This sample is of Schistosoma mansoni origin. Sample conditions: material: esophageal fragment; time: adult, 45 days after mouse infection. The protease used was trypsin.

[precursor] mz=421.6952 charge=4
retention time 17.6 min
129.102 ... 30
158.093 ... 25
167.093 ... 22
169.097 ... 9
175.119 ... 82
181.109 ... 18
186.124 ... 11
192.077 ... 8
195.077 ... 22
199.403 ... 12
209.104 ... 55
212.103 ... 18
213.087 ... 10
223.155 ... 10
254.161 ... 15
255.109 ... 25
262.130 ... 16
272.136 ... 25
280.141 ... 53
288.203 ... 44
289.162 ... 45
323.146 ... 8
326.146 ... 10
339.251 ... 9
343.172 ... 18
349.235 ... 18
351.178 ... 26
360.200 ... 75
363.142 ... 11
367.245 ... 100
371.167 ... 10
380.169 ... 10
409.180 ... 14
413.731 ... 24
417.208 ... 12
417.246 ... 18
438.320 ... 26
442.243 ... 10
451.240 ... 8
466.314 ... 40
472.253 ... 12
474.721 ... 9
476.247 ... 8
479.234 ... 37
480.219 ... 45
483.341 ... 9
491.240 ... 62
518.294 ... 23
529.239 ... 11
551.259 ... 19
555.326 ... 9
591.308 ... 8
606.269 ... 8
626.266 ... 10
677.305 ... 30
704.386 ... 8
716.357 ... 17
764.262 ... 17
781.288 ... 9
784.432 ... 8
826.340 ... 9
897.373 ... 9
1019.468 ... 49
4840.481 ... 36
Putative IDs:
- AAHAEANADRADMANR, 95%
Mods: none; Chemical formula: C65H106N26O25S; Calculated monoisotopic mass: 1682.7543 Da; Precursor mass error: -1.6 ppm; Explained intensity: 47%; Bond coverage: 13 of 15; Observed mass: 1682.752 Da; Order not shown by the fragments: A1-H3
Matched peaks: y1-NH3 158.093 | y1 175.119 | internal-AH-CO 181.109 | internal-AH 209.104 | b3-H2O 262.130 | y2-NH3 272.136 | b3 280.141 | y2 289.162 | y3-NH3 343.172 | b4 351.178 | y3 360.200 | internal-AHAE 409.180 | y7++ 417.208 | y8++ 474.721 | b5 480.219 | y4 491.240 | b6 551.259 | y5 606.269 | y6 677.305 | y9 1019.468